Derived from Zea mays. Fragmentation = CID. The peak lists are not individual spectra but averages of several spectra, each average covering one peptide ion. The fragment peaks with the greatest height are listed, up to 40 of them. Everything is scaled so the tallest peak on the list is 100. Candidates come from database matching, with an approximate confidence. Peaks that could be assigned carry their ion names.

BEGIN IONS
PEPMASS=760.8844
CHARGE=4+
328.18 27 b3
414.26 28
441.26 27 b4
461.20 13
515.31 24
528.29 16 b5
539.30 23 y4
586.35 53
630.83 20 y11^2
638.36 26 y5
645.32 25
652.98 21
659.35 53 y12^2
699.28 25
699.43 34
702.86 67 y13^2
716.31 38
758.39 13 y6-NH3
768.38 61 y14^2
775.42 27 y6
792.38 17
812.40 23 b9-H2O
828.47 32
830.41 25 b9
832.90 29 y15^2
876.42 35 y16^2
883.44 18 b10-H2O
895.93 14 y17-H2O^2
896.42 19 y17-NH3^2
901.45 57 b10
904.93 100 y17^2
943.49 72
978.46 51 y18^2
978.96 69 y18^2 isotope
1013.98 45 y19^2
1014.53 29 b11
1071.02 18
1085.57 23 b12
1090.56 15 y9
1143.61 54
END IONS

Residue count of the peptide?
Length: 30 residues.

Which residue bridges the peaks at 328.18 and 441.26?
The gap is 113.08, which matches leucine or isoleucine (L/I), residue mass 113.08.

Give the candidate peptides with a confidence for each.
{"VDLLSSSGAALAFGSEMSGGISDIHVNHLR": 0.99}

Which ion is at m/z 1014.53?
The m/z 1014.53 peak is b11, meaning the first 11 residues (VDLLSSSGAAL), charge 1+.

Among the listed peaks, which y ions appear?
y4, y5, y6, y9, y11, y12, y13, y14, y15, y16, y17, y18 and y19.